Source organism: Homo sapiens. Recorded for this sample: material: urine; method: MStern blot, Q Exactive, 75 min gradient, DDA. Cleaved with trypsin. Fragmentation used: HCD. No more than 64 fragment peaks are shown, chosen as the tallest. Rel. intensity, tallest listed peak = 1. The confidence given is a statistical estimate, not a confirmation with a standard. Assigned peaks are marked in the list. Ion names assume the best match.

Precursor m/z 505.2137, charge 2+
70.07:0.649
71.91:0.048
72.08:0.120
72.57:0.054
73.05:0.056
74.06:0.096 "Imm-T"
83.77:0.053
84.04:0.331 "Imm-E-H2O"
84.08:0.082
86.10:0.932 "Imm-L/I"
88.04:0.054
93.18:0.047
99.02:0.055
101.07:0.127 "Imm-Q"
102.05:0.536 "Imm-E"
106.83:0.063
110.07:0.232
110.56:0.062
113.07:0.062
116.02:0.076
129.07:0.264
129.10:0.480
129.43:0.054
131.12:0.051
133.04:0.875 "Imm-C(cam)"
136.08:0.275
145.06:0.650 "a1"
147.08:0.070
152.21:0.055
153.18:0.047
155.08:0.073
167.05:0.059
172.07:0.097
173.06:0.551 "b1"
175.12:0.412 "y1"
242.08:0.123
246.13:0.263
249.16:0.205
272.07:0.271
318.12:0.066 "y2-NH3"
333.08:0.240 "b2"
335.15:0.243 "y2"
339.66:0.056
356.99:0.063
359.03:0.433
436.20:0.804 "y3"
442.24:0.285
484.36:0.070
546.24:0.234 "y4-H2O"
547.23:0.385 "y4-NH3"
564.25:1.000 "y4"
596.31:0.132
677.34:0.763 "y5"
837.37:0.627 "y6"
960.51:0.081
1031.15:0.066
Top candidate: [+43.0058]-EC[+57.0215]LQTC[+57.0215]R, probability 99%
Mods: carbamylation on the N-terminus, carbamidomethylation on C2 and carbamidomethylation on C6 | Elemental formula: C37H64N14O15S2 | Precursor error: +1.1 ppm | Matched intensity: 63% | Bond coverage: 6 of 6 | Protein's organism: Homo sapiens | Residues whose order the peaks leave open: none